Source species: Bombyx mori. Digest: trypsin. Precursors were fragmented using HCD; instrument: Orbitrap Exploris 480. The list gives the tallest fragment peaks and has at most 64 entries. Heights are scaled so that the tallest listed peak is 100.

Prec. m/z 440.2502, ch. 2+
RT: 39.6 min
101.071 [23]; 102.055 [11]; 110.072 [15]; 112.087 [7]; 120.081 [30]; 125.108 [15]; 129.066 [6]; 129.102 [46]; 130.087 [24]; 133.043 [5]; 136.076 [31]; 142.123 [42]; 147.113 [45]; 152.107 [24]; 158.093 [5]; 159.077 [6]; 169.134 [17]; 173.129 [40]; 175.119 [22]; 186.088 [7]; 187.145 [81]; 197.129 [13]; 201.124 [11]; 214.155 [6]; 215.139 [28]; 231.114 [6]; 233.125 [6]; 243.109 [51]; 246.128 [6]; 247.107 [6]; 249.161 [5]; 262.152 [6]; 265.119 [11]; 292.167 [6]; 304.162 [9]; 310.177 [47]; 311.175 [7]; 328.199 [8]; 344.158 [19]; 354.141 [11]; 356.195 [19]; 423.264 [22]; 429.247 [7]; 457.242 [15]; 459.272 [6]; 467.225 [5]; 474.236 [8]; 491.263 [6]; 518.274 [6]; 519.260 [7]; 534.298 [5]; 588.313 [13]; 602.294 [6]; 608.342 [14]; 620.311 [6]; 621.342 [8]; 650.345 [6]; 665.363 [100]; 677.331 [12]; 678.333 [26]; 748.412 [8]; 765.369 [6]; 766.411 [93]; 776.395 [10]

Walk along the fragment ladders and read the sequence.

Taking the precursor at m/z 440.2502 with its charge of 2+, we get a neutral mass of 878.486 Da.

Here is the y series, read from the C-terminus and starting from water plus a proton (19.018):
y1 147.113: +128.095 = K
y2 310.177: +163.064 = Y
y3 423.264: +113.087 = L/I
y5 608.342: +185.078 = a gap consistent with A + N, or G + Q
y6 665.363: +57.021 = G
y7 766.411: +101.048 = T
From the end of the y ladder to the whole peptide (MH+): 113.08 = L/I

Reading the b ions from the N-terminus, with a proton (1.007) as the start:
b2 215.139: +214.132 = a gap consistent with L/I + T
b ion 457.242: +242.103 = a gap consistent with N + Q
From the end of the b ladder to the whole peptide (MH+, less water): 404.24 = a gap (residues unknown)

From these steps alone: LTG[185.078]LYK. Any L could be I.

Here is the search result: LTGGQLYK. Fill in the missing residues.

185.078 = GQ (calculated 185.080)
Peptide mass: 878.486 Da (calculated).

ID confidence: very strong
Explained peaks:
* 147.11 = y1
* 310.18 = y2
* 423.26 = y3
* 608.34 = y5
* 665.36 = y6
* 766.41 = y7
* 215.14 = b2
* 457.24 = b5
* 129.10 = y1-H2O
* 130.09 = y1-NH3
* 292.17 = y2-H2O
* 534.30 = y4-NH3
* 197.13 = b2-H2O
* 311.18 = b4-H2O
* 187.15 = a2
* 429.25 = a5
* 158.09 = int. GQ-CO
* 159.08 = int. TG
* 186.09 = int. GQ
* 243.11 = int. GGQ
* 344.16 = int. TGGQ
* 356.20 = int. GGQL
* 101.07 = imm(Q)
* 136.08 = imm(Y)